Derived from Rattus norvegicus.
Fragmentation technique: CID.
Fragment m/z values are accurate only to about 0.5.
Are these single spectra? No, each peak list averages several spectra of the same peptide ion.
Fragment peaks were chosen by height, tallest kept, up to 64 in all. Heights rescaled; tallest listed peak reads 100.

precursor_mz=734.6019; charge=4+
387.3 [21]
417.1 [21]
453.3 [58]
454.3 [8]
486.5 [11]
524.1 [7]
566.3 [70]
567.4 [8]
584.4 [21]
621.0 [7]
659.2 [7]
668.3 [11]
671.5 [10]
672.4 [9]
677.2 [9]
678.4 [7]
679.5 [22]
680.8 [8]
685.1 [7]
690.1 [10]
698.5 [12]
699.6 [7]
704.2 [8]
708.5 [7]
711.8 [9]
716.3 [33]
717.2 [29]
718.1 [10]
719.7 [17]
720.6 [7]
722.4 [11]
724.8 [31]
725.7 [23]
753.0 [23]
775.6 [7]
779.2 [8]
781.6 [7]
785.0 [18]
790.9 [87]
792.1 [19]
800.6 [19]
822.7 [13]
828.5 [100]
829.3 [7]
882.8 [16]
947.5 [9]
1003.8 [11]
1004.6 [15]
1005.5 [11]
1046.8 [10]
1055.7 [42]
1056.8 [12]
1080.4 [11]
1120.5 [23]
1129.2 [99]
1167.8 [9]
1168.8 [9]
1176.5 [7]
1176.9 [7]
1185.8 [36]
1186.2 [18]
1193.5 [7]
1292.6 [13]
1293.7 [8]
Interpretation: QDEHQTDVWTLLNGNKDDFLIYDR
Estimated probability: 90%
Formula: C129H191N35O44 | Monoisotopic mass: 2934.3784 Da | Cleavages seen: 5 of 23 | Protein: Selenoprotein P (Selenop, P25236) | Residues: 116-139 | Taxon: Rattus norvegicus | Stretches of unproven order: Q1-T10, L11-D18, Y22-R24
Assigned peaks:
ion	m/z
b21(3+)	828.5
b19(2+)	1129.2
b13(2+) or b20(3+)	790.9
y4	566.3
y3	453.3
b18(2+)	1055.7
b20(2+)	1185.8
y5	679.5
b6-NH3	722.4
y4+i	567.4
b18(3+)	704.2
y3+i	454.3
b10(2+)	621.0